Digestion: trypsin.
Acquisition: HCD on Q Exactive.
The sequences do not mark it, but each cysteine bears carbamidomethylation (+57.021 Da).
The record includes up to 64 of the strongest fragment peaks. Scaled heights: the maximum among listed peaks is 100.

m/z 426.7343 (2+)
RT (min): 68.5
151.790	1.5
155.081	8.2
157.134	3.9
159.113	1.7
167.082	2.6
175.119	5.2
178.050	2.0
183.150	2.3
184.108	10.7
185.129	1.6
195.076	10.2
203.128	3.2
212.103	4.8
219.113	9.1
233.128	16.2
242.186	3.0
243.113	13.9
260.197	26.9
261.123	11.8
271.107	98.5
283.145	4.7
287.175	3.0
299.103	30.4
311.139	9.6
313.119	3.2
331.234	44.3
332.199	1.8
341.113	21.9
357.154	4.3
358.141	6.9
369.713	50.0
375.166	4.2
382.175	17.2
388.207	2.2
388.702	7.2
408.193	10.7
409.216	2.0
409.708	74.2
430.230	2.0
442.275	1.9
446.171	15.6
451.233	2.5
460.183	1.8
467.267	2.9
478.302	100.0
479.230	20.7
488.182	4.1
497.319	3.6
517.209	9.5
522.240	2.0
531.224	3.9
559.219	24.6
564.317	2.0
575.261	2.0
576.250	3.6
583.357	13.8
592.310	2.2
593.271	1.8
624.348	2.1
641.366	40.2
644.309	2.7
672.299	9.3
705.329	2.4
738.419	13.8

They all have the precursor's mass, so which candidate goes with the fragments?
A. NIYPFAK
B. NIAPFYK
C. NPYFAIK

Result: C, NPYFAIK.

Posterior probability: 99%
Identified fragments: 184.108 a2, 195.076 b2-NH3, 212.103 b2, 242.186 y2-H2O, 260.197 y2, 331.234 y3, 332.199 int(FAI), 357.154 b3-H2O, 358.141 b3-NH3, 369.713 y6^2+, 375.166 b3, 382.175 int(YFA), 408.193 int(PYF), 478.302 y4, 479.230 int(PYFA), 522.240 b4, 575.261 b5-H2O, 576.250 b5-NH3, 592.310 int(PYFAI), 593.271 b5, 641.366 y5, 738.419 y6